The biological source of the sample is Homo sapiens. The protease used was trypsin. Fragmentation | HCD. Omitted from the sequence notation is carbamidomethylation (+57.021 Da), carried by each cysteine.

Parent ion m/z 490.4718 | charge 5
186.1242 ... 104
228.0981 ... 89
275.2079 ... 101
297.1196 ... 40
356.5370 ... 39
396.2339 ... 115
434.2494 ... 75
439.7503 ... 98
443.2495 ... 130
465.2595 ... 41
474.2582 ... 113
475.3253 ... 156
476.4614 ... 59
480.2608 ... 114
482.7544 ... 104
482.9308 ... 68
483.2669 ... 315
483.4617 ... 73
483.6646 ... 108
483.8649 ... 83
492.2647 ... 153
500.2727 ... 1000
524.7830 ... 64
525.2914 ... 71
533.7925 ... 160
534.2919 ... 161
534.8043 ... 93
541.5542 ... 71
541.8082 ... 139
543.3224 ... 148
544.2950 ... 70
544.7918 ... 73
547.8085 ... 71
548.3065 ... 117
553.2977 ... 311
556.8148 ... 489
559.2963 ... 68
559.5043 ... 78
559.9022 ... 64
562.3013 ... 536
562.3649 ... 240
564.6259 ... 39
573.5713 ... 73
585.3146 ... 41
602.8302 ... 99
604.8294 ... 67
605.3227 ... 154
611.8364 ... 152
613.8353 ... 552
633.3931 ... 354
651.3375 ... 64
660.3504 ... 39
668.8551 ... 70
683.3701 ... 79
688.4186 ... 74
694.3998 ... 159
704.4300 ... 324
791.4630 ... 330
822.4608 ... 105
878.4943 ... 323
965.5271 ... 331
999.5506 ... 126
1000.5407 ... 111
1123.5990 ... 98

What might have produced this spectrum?
KWRELATNLNVGTSSSAASSLKK
Confidence: firm, 99%
Alternative assignments: none in contention

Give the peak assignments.
275.2079,y2
475.3253,y4
633.3931,y6
704.4300,y7
791.4630,y8
396.2339,y8^2
878.4943,y9
439.7503,y9^2
965.5271,y10
483.2669,y10^2
533.7925,y11^2
1123.5990,y12
562.3013,y12^2
611.8364,y13^2
668.8551,y14^2
443.2495,b7^2
500.2727,b8^2
556.8148,b9^2
613.8353,b10^2
553.2977,b15^3
474.2582,y10-H2O^2
524.7830,y11-H2O^2
602.8302,y13-H2O^2
660.3504,y14-NH3^2
434.2494,b7-H2O^2
547.8085,b9-H2O^2
548.3065,b9-NH3^2
604.8294,b10-H2O^2
605.3227,b10-NH3^2
683.3701,b12-NH3^2
585.3146,internal-WREL
534.2919,y11^2 isotope